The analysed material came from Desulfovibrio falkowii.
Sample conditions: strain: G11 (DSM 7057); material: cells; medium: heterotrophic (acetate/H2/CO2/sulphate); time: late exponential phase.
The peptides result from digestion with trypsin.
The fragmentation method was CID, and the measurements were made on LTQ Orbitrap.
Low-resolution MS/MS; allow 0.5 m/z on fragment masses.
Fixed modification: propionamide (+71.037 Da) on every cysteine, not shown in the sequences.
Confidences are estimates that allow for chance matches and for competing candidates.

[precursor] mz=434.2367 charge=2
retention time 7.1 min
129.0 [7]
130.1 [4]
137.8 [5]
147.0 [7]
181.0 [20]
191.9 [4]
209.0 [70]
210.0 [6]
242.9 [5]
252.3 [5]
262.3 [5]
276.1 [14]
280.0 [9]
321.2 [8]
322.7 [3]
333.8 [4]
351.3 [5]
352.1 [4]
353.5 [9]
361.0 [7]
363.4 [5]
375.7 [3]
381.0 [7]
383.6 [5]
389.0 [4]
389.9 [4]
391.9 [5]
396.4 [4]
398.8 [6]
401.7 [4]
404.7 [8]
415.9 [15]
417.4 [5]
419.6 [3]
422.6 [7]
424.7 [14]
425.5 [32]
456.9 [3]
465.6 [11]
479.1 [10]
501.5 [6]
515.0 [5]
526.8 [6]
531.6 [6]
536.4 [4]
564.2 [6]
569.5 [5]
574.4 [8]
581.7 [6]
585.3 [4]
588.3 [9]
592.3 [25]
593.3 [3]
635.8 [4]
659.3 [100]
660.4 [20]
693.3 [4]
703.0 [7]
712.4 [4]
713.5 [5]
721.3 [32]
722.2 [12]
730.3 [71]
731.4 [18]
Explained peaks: 147.0 y1+ +K; 276.1 y2+ +E; 588.3 y5+ +AQL; 659.3 y6+ +A; 730.3 y7+ +A; 209.0 b2+ +HA; 280.0 b3+ +A; 479.1 b5+ +AQ; 592.3 b6+ +L; 721.3 b7+ +E; 129.0 y1-H2O+; 321.2 y6-H2O++; 712.4 y7-H2O+; 181.0 a2+; 564.2 a6+; 693.3 a7+; 425.5 precursor-H2O++; 593.3 b6+ isotope; 660.4 y6+ isotope; 722.2 b7+ isotope; 731.4 y7+ isotope
Possible sequences: {"HAAAQLEK": "almost certain, 99%"}
Mods: none
Molecular formula: C37H62N12O12
Calculated monoisotopic mass: 866.4610 Da
Precursor mass error: -2.5 ppm
Explained intensity: 66%
Cleavages seen: 6 of 7
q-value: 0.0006
Protein: Large ribosomal subunit protein uL29 (rpmC, A0ABQ0E9A6)
Organism: Desulfovibrio falkowii
Order not fixed by the main ion series: A4-Q5